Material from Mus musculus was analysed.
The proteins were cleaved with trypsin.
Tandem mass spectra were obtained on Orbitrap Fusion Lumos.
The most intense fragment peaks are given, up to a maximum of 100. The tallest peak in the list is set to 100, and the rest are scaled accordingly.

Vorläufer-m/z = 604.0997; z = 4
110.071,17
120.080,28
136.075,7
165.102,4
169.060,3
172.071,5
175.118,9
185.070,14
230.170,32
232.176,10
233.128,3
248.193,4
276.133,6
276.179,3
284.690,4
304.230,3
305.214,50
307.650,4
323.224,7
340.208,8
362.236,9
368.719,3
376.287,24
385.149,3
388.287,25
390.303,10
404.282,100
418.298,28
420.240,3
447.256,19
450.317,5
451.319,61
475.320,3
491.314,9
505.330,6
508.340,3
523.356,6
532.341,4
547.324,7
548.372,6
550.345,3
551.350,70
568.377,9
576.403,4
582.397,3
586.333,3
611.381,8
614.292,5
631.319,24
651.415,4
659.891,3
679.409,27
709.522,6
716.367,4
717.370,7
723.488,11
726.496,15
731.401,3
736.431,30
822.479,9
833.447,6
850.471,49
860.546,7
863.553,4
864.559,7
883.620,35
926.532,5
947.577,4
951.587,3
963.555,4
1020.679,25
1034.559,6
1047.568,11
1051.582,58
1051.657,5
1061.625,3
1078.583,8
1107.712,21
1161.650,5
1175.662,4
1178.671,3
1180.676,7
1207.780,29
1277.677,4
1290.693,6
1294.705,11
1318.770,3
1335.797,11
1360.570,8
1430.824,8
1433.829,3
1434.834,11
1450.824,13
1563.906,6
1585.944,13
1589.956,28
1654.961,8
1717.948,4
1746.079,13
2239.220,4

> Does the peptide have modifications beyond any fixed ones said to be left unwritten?
Yes, the peptide is modified: a TMTpro tag on the N-terminus, a TMTpro tag on K12 and a TMTpro tag on K13.

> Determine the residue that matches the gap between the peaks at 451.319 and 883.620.
The spacing comes out at 432.301. That corresponds to lysine (K) with a TMTpro tag, residue mass 432.302.

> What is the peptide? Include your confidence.
[+304.2071]-VFQGNLDNNSHK[+304.2071]K[+304.2071]
Certainty: very high, 99%

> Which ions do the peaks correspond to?
imm. H 110.071
imm. F 120.080
internal GN 172.071
internal FQ 276.133
tag ion 305.214
a1 376.287
b1 404.282
y1 451.319
a2 523.356
b2 551.350
y5++ 611.381
a3 651.415
y6-NH3++ 659.891
b3 679.409
b4 736.431
a5 822.479
b5-NH3 833.447
b5 850.471
y2 883.620
b6 963.555
y3 1020.679
b7 1078.583
y4 1107.712
y6-NH3 1318.770
y6 1335.797
y7 1450.824
y8 1563.906
y10-NH3 1717.948

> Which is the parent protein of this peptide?
Lactadherin (Mfge8, P21956), residues 419 to 431.

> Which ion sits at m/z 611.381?
Peak m/z 611.381 -> y5++: the last 5 residues (NSHKK), charge 2+.

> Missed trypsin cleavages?
The missed-cleavage count is 1, with no cut after K12.